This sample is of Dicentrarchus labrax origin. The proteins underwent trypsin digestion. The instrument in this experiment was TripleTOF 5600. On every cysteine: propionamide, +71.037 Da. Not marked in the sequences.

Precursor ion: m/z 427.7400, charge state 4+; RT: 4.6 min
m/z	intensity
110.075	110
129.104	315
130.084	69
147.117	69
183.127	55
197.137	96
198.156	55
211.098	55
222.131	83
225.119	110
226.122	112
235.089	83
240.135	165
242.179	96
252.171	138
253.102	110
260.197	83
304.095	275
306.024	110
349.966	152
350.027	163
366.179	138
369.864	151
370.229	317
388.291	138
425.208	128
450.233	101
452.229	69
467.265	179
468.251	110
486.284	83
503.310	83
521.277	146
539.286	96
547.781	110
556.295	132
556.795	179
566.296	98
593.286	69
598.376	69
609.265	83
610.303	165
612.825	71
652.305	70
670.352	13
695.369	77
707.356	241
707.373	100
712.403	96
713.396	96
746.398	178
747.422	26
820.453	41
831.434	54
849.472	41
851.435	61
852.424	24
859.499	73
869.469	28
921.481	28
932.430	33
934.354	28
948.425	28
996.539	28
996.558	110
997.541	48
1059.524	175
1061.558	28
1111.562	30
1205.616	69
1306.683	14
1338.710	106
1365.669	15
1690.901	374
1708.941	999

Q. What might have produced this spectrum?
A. KQLNIDHLNEDKLK (prob. 99%)

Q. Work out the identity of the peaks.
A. y(1)-NH3 = 130.08, b(2)-NH3 = 240.14, y(2) = 260.20, internal-IDH = 366.18, y(3) = 388.29, b(4)-NH3 = 467.27, y(4)-NH3 = 486.28, y(4) = 503.31, b(13)^3 = 521.28, y(9)-NH3^2 = 547.78, y(9)^2 = 556.30, y(9)^2+i = 556.80, y(10)^2 = 612.83, b(11)-NH3^2 = 652.31, b(6)-NH3 = 695.37, b(6) = 712.40, y(6) = 746.40, b(7)-H2O = 831.43, b(7) = 849.47, y(7) = 859.50, y(8) = 996.54, y(9) = 1111.56, b(10) = 1205.62, y(11) = 1338.71

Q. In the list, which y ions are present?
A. y2, y3, y4, y6, y7, y8, y9, y10 and y11.

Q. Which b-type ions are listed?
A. b6, b7, b10 and b13.